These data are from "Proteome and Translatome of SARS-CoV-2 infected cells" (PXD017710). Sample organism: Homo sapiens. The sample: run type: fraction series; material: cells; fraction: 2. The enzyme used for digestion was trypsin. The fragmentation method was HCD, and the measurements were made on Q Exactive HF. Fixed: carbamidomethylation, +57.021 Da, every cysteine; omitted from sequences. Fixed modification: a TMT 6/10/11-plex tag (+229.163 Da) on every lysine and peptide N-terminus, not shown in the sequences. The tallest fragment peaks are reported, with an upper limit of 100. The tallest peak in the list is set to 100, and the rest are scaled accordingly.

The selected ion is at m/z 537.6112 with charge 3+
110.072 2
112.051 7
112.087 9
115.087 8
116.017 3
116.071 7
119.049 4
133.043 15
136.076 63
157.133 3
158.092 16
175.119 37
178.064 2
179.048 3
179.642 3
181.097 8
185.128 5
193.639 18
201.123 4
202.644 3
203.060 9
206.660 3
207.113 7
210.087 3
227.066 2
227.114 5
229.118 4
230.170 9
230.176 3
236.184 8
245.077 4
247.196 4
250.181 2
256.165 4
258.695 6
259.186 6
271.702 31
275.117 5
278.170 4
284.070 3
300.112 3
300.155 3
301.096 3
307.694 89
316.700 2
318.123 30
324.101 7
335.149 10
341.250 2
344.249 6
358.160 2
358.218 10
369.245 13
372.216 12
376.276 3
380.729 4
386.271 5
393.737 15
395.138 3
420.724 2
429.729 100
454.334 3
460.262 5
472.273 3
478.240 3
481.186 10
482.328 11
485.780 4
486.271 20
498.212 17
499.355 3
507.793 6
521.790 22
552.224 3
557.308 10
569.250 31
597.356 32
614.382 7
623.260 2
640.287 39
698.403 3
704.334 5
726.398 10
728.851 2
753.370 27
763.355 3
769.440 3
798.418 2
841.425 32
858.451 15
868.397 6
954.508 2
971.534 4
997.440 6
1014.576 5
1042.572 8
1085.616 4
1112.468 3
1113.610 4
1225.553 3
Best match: RLDEDLAAYCR
Reliability: almost certain
Chemical formula: C65[13C]4H112N19[15N]O22S
Intensity explained: 76%
Bonds covered: 10 of 10
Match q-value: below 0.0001
Protein match: 2',3'-cyclic-nucleotide 3'-phosphodiesterase (CNP, P09543)
Protein positions: 102-112
Observed mass: 1609.812 Da
Order taken from the database: none
Peak assignments:
| m/z | ion |
|---|---|
| 175.119 | y1 |
| 335.149 | y2 |
| 498.212 | y3 |
| 569.250 | y4 |
| 640.287 | y5 |
| 753.370 | y6 |
| 868.397 | y7 |
| 997.440 | y8 |
| 1112.468 | y9 |
| 1225.553 | y10 |
| 386.271 | b1 |
| 193.639 | b1(2+) |
| 499.355 | b2 |
| 250.181 | b2(2+) |
| 614.382 | b3 |
| 307.694 | b3(2+) |
| 372.216 | b4(2+) |
| 858.451 | b5 |
| 429.729 | b5(2+) |
| 971.534 | b6 |
| 486.271 | b6(2+) |
| 1042.572 | b7 |
| 521.790 | b7(2+) |
| 1113.610 | b8 |
| 557.308 | b8(2+) |
| 158.092 | y1-NH3 |
| 318.123 | y2-NH3 |
| 481.186 | y3-NH3 |
| 552.224 | y4-NH3 |
| 623.260 | y5-NH3 |
| 482.328 | b2-NH3 |
| 597.356 | b3-NH3 |
| 726.398 | b4-NH3 |
| 841.425 | b5-NH3 |
| 420.724 | b5-H2O(2+) |
| 954.508 | b6-NH3 |
| 1014.576 | a7 |
| 1085.616 | a8 |
| 157.133 | int. LA-CO |
| 185.128 | int. LA |
| 201.123 | int. LD-CO |
| 227.066 | int. DE-H2O |
| 229.118 | int. LD |
| 245.077 | int. DE |
| 256.165 | int. LAA |
| 300.155 | int. DLA |
| 324.101 | int. YC |
| 358.160 | int. LDE |
| 395.138 | int. AYC |
| 112.087 | R-NH3 immonium |
| 133.043 | C(cam) immonium |
| 136.076 | Y immonium |
| 230.170 | intact tag |